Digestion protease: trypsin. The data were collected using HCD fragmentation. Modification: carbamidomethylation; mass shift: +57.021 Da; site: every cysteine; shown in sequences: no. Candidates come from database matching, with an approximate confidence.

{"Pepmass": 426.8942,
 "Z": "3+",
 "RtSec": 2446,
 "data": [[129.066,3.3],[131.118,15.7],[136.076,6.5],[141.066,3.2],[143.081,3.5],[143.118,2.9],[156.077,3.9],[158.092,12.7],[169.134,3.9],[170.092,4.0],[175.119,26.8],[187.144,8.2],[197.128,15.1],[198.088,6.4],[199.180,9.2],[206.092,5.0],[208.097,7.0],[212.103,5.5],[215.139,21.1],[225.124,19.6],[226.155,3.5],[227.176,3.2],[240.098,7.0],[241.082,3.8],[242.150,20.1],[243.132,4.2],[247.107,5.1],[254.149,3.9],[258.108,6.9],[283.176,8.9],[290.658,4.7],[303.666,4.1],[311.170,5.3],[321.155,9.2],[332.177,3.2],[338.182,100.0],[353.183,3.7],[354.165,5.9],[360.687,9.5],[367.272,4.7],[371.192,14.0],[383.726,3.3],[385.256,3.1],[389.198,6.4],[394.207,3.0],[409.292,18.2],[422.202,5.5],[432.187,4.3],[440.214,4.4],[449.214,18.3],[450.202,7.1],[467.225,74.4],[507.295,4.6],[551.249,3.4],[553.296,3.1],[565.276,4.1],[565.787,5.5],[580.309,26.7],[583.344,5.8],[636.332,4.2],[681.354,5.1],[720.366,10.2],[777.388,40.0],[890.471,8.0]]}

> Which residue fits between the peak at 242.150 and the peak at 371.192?
The difference is 129.042, which corresponds to glutamate (E), residue mass 129.043.

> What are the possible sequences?
LQELGGTLEYR
Reliability: 0.99

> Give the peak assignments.
y1	175.119
y2	338.182
y3	467.225
y4	580.309
y4++	290.658
y5	681.354
b2	242.150
b3	371.192
y1-NH3	158.092
y2-NH3	321.155
y3-H2O	449.214
y3-NH3	450.202
y5-H2O++	332.177
y6-H2O	720.366
y6-H2O++	360.687
y7-H2O	777.388
y7-H2O++	389.198
y8-H2O	890.471
b2-NH3	225.124
b3-H2O	353.183
b3-NH3	354.165
int TL-CO	187.144
int TL-H2O	197.128
int TL	215.139
int QE-H2O	240.098
int EL	243.132
int QE	258.108
Imm-Y	136.076